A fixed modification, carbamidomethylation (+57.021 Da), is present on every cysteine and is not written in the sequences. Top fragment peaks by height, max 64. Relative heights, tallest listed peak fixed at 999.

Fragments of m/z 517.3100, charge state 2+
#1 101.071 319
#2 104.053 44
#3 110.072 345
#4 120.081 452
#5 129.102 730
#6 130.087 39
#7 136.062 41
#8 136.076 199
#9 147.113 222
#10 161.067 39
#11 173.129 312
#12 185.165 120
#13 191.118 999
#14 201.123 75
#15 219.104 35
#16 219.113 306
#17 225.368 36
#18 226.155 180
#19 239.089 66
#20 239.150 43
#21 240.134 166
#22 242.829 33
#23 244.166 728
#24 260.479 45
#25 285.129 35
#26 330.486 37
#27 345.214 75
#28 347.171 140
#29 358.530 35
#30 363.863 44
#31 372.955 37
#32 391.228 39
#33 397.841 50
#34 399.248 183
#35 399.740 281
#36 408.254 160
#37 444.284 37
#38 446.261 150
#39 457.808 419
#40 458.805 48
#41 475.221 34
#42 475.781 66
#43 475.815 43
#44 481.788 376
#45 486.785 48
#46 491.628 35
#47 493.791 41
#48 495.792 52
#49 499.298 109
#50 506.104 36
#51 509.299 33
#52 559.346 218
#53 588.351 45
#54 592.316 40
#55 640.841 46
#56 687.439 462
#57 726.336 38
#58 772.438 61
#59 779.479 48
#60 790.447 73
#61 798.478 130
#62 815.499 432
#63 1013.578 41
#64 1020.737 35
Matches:
#1 AFQKLTTPK - 0.90
Modifications: none
Molecular formula: C48H80N12O13
Calculated monoisotopic mass: 1032.5968 Da
Matched intensity: 69%
Cleavages seen: 8 of 8
Precursor neutral mass: 1032.605 Da
Stretches of unproven order: none
Fragment matches: 101.07 -> imm(Q) | 120.08 -> imm(F) | 129.10 -> y1-H2O | 130.09 -> y1-NH3 | 147.11 -> y1 | 191.12 -> a2 | 219.11 -> b2 | 226.16 -> y2-H2O | 244.17 -> y2 | 345.21 -> y3 | 347.17 -> b3 | 399.25 -> y7-H2O++ | 399.74 -> y7-NH3++ | 408.25 -> y7++ | 444.28 -> int(KLTT) | 446.26 -> y4 | 481.79 -> y8++ | 559.35 -> y5 | 588.35 -> b5 | 687.44 -> y6 | 772.44 -> b7-H2O | 790.45 -> b7 | 798.48 -> y7-NH3 | 815.50 -> y7

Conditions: Sample from Homo sapiens. K562 nuclei, UV-crosslinked (0.4 J/cm2) or not; serial poly(A) capture, RNase digestion; trypsin; direct injection or SAX pH fractions (or SCX for nuclear/cytoplasmic proteomes); nanoLC C18 180 min, Q Exactive Plus, DDA top12. Protein cleavage by trypsin. Peptides were fragmented with HCD.